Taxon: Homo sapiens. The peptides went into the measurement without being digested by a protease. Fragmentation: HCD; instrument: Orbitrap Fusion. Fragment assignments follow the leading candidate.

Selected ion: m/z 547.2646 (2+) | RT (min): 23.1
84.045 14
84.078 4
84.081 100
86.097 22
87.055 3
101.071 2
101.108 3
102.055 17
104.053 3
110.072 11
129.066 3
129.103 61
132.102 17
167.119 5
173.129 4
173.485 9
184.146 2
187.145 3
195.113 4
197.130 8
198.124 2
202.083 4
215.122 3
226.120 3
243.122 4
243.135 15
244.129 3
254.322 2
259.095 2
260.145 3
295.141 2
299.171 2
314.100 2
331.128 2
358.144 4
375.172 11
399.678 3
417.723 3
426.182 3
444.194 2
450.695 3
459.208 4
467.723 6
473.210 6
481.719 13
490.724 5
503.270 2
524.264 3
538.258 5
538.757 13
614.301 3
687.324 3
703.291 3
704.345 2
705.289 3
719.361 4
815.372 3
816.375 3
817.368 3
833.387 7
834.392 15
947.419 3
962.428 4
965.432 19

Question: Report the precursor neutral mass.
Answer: 1092.515 Da, obtained as 2 × (m/z − 1.00728).

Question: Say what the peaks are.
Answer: 132.102 [y1 +L]; 719.361 [y6]; 834.392 [y7 +D]; 965.432 [y8 +M]; 260.145 [b2 +KM]; 375.172 [b3 +D]; 503.270 [b4 +K]; 704.345 [b6 +SN]; 833.387 [b7 +E]; 962.428 [b8 +E]; 481.719 [b8++]; 243.135 [y2-H2O]; 816.375 [y7-H2O]; 817.368 [y7-NH3]; 947.419 [y8-H2O]; 358.144 [b3-NH3]; 687.324 [b6-NH3]; 815.372 [b7-H2O]; 473.210 [b8-NH3++]; 101.108 [a1]; 538.258 [precursor-H2O++]; 538.757 [precursor-NH3++]; 331.128 [internal SNE]; 84.045 [E-H2O immonium]; 84.081 [K-NH3 immonium]; 86.097 [L/I immonium]; 87.055 [N immonium]; 102.055 [E immonium]; 104.053 [M immonium]

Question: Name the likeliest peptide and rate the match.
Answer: KMDKSNEEL
Estimated probability: 0.99